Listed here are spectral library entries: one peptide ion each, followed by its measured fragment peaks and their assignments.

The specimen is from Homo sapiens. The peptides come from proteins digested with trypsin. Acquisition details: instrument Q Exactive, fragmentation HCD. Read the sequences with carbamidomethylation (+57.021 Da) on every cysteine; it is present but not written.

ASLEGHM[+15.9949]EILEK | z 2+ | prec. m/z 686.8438
1) 102.055[11.0] (imm(E))
2) 110.072[12.6] (imm(H))
3) 129.102[100.0] (y1-H2O)
4) 130.086[29.9] (y1-NH3)
5) 147.113[57.9] (y1)
6) 159.076[15.6] (b2)
7) 169.134[17.6]
8) 173.128[8.6]
9) 183.055[8.3]
10) 197.128[8.0]
11) 200.139[7.1]
12) 215.139[8.0] (int. LE-CO)
13) 240.134[15.7]
14) 243.134[12.6] (int. LE)
15) 254.150[46.2] (b3-H2O)
16) 258.145[38.1] (y2-H2O)
17) 272.160[8.3] (b3)
18) 276.155[37.2] (y2)
19) 353.218[8.4]
20) 389.239[30.8] (y3)
21) 458.234[9.8] (y7^2)
22) 478.727[9.1]
23) 486.744[15.8] (y8^2)
24) 502.322[11.7] (y4)
25) 519.266[8.6] (y9-CH4SO^2)
26) 542.261[10.7] (y9-H2O^2)
27) 551.265[7.9] (y9^2)
28) 567.287[13.3] (a6)
29) 575.805[14.4] (y10-CH4SO^2)
30) 584.249[7.7]
31) 587.314[17.1]
32) 595.283[14.8] (b6)
33) 607.807[20.0] (y10^2)
34) 619.321[13.3] (y11-CH4SO^2)
35) 631.365[9.1] (y5)
36) 645.835[9.7]
37) 651.322[14.1] (y11^2)
38) 654.842[60.1] (p-CH4SO^2)
39) 677.836[16.0] (p-H2O^2)
40) 678.323[9.4] (p-NH3^2)
41) 714.405[14.5] (y6-CH4SO)
42) 742.318[7.4] (b7)
43) 762.376[10.0]
44) 778.400[14.6] (y6)
45) 807.361[8.2] (b8-CH4SO)
46) 822.395[16.7]
47) 826.374[16.9]
48) 851.461[12.5] (y7-CH4SO)
49) 871.358[26.1] (b8)
50) 908.484[33.1] (y8-CH4SO)
51) 915.456[16.1] (y7)
52) 920.444[15.7] (b9-CH4SO)
53) 929.464[8.9]
54) 972.481[42.3] (y8)
55) 984.442[31.9] (b9)
56) 1019.515[7.6]
57) 1033.528[14.6] (b10-CH4SO)
58) 1037.523[24.6] (y9-CH4SO)
59) 1097.525[20.7] (b10)
60) 1101.526[23.3] (y9)
61) 1162.574[12.3] (b11-CH4SO)
62) 1226.571[11.9] (b11)
63) 1262.673[17.6]
64) 1272.617[6.7]
Estimated probability: 99%

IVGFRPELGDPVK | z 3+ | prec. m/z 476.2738
1) 107.941[1.7]
2) 115.087[1.5]
3) 116.071[2.9]
4) 120.081[3.2] (imm(F))
5) 129.102[15.9] (y1-H2O)
6) 130.086[20.0] (y1-NH3)
7) 147.113[39.6] (y1)
8) 159.076[1.7]
9) 169.133[15.7] (int. PV-CO)
10) 175.119[1.3]
11) 177.102[2.7] (int. GF-CO)
12) 185.165[59.4] (a2)
13) 197.128[12.4] (int. PV)
14) 205.097[1.5] (int. GF)
15) 213.160[9.9] (b2)
16) 215.139[1.1]
17) 216.098[5.1]
18) 227.103[1.3] (int. PE)
19) 228.170[1.3] (y2-H2O)
20) 246.181[8.2] (y2)
21) 325.223[1.9] (y3-H2O)
22) 343.234[58.7] (y3)
23) 350.692[1.2]
24) 361.198[7.9] (int. GFR)
25) 436.716[2.7]
26) 458.260[1.1] (y4)
27) 460.267[2.3] (int. VGFR)
28) 485.243[3.8]
29) 512.234[5.0] (int. PELGD)
30) 515.282[1.3] (y5)
31) 534.777[1.0]
32) 587.293[4.3]
33) 607.829[44.2] (y11^2)
34) 628.365[2.2] (y6)
35) 657.363[20.1] (y12^2)
36) 668.335[1.9]
37) 686.359[1.9]
38) 700.380[1.8]
39) 738.389[2.2]
40) 739.394[3.3] (y7-H2O)
41) 757.398[3.1]
42) 774.422[2.0]
43) 775.416[1.1]
44) 799.447[1.0] (b7)
45) 800.440[5.8]
46) 815.402[2.4]
47) 838.460[1.8]
48) 854.474[5.3]
49) 856.472[2.0]
50) 872.424[100.0]
51) 899.508[2.1]
52) 926.471[1.0]
53) 953.481[1.1]
54) 969.475[3.9]
55) 971.492[43.4]
56) 1040.550[9.4]
57) 1068.545[11.7]
58) 1084.575[1.2] (b10)
59) 1085.578[1.5] (b10 M+1)
60) 1139.623[3.4] (y10-H2O)
61) 1167.615[4.7]
Estimated probability: 99%

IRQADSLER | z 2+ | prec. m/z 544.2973
1) 102.055[6.9] (imm(E))
2) 110.071[23.1]
3) 112.087[5.0] (imm(R-NH3))
4) 115.087[7.4]
5) 116.071[5.2]
6) 129.102[49.2]
7) 130.086[6.1]
8) 136.069[7.5]
9) 136.076[7.7]
10) 143.118[4.9]
11) 147.113[10.6]
12) 158.092[10.7] (y1-NH3)
13) 159.091[7.3]
14) 175.119[87.4] (y1)
15) 183.149[8.3]
16) 211.144[5.4]
17) 215.139[5.3] (int. LE-CO)
18) 226.118[3.9]
19) 243.134[4.5] (int. LE)
20) 244.165[5.4]
21) 246.156[100.0]
22) 253.166[30.6] (b2-NH3)
23) 256.128[5.3]
24) 258.144[4.2]
25) 261.155[4.4]
26) 269.124[6.5]
27) 270.192[11.1] (b2)
28) 287.135[6.6] (y2-NH3)
29) 304.161[4.0] (y2)
30) 393.224[35.5]
31) 400.698[3.7] (y7-H2O^2)
32) 407.197[5.5]
33) 460.287[4.1]
34) 462.246[6.5]
35) 479.241[8.8] (y8-NH3^2)
36) 487.256[4.7]
37) 487.754[8.3] (y8^2)
38) 504.277[69.1] (y4)
39) 512.329[4.3]
40) 523.282[4.0]
41) 535.289[10.1] (p-H2O^2)
42) 535.783[15.6] (p-NH3^2)
43) 584.314[65.9] (b5)
44) 589.328[3.7]
45) 619.305[8.6] (y5)
46) 632.362[4.8]
47) 671.346[16.5] (b6)
48) 690.340[15.4] (y6)
49) 715.336[5.6]
50) 726.388[4.2]
51) 756.435[10.1] (a7)
52) 784.430[20.8] (b7)
53) 795.418[8.4]
54) 800.391[7.6] (y7-H2O)
55) 801.367[8.0] (y7-NH3)
56) 814.407[6.1]
57) 818.399[40.5] (y7)
58) 845.405[7.0]
59) 878.343[5.0]
60) 885.478[17.3] (a8)
61) 913.472[41.8] (b8)
62) 928.445[4.3]
63) 931.485[7.6]
64) 957.475[15.7] (y8-NH3)
Estimated probability: 99%

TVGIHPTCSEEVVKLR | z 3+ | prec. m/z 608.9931
1) 101.071[9.6]
2) 102.055[13.3] (imm(E))
3) 110.071[42.5] (imm(H))
4) 120.081[7.6]
5) 128.107[4.4]
6) 129.102[28.8]
7) 130.086[7.6]
8) 136.076[5.0]
9) 143.118[5.9] (int. GI-CO)
10) 147.076[3.6]
11) 147.113[11.3]
12) 169.133[10.9]
13) 171.113[5.2] (int. GI)
14) 173.128[100.0] (a2)
15) 175.119[14.2] (y1)
16) 199.108[5.4] (int. PT)
17) 201.123[24.0] (b2)
18) 235.119[15.5] (int. HP)
19) 258.145[16.4] (b3)
20) 288.203[8.9] (y2)
21) 290.161[15.0]
22) 307.720[4.3] (y5^2)
23) 308.171[28.3] (int. GIH)
24) 363.236[3.8] (y6-H2O^2)
25) 416.297[22.7] (y3)
26) 480.292[5.4] (a5)
27) 485.584[7.1]
28) 508.287[10.4] (b5)
29) 515.366[37.2] (y4)
30) 536.273[4.4]
31) 542.287[7.1] (y14^3)
32) 560.294[4.9] (y9^2)
33) 602.986[8.5] (p-H2O^3)
34) 610.818[5.3] (y10^2)
35) 614.433[24.4] (y5)
36) 645.429[4.3]
37) 650.338[5.6] (y11-H2O^2)
38) 659.344[44.1] (y11^2)
39) 718.868[20.0] (y12-H2O^2)
40) 727.873[21.3] (y12^2)
41) 743.476[22.7] (y6)
42) 759.295[8.0]
43) 803.920[5.7] (y14-H2O^2)
44) 812.926[35.8] (y14^2)
45) 828.422[4.6]
46) 839.508[6.3]
47) 841.404[3.7]
48) 842.403[3.9]
49) 862.460[5.4] (y15^2)
50) 863.376[5.3]
51) 866.419[4.1] (b8)
52) 872.379[7.5]
53) 872.518[9.2] (y7)
54) 953.447[4.4] (b9)
55) 959.551[11.5] (y8)
56) 970.465[4.6]
57) 1011.422[5.2]
58) 1082.494[8.0] (b10)
59) 1119.582[10.5] (y9)
60) 1202.619[4.5] (y10-H2O)
61) 1211.535[13.3] (b11)
62) 1220.631[11.8] (y10)
63) 1299.669[5.0] (y11-H2O)
64) 1317.682[49.6] (y11)
Estimated probability: 99%

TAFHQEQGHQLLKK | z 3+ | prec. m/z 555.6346
1) 101.071[17.3] (imm(Q))
2) 110.072[52.7] (imm(H))
3) 120.081[48.0] (imm(F))
4) 129.102[100.0] (y1-H2O)
5) 130.086[42.4] (y1-NH3)
6) 141.066[11.0]
7) 145.097[53.7] (a2)
8) 147.113[50.0] (y1)
9) 159.076[12.1]
10) 173.092[32.3] (b2)
11) 175.119[14.9]
12) 187.071[18.8]
13) 189.087[8.6]
14) 199.071[7.4]
15) 217.082[23.4]
16) 242.186[9.0] (int. LK)
17) 256.093[9.7]
18) 257.140[7.5] (int. FH-CO)
19) 266.124[8.5] (int. HQ)
20) 274.103[9.4]
21) 275.208[19.1] (y2)
22) 285.134[24.3] (int. FH)
23) 357.141[7.8]
24) 385.135[14.5]
25) 388.291[7.5] (y3)
26) 403.145[7.5]
27) 423.186[12.5]
28) 429.224[8.7]
29) 433.212[23.8]
30) 449.249[20.0] (y11^3)
31) 479.728[11.0]
32) 491.306[11.1]
33) 496.721[11.7]
34) 498.271[21.4] (y12^3)
35) 501.375[11.2] (y4)
36) 504.736[12.8]
37) 521.951[9.7] (y13^3)
38) 527.246[16.3]
39) 537.240[20.5]
40) 549.631[9.6] (p-H2O^3)
41) 553.260[10.4]
42) 582.761[48.0] (b10^2)
43) 585.277[7.6] (b5)
44) 595.836[10.3] (y10-H2O^2)
45) 596.329[21.0] (y10-NH3^2)
46) 604.842[11.6] (y10^2)
47) 608.278[84.3]
48) 629.436[11.5] (y5)
49) 639.304[32.6] (b11^2)
50) 673.370[37.5] (y11^2)
51) 707.346[61.7]
52) 714.317[8.3] (b6)
53) 721.418[14.5]
54) 746.903[26.9] (y12^2)
55) 768.362[7.3]
56) 782.423[7.7] (y13^2)
57) 806.506[7.5]
58) 823.517[9.2] (y7)
59) 836.389[15.1]
60) 840.465[7.4]
61) 899.395[8.0] (b8)
62) 923.420[26.9]
63) 963.544[11.4]
64) 1036.458[8.8] (b9)
Estimated probability: 99%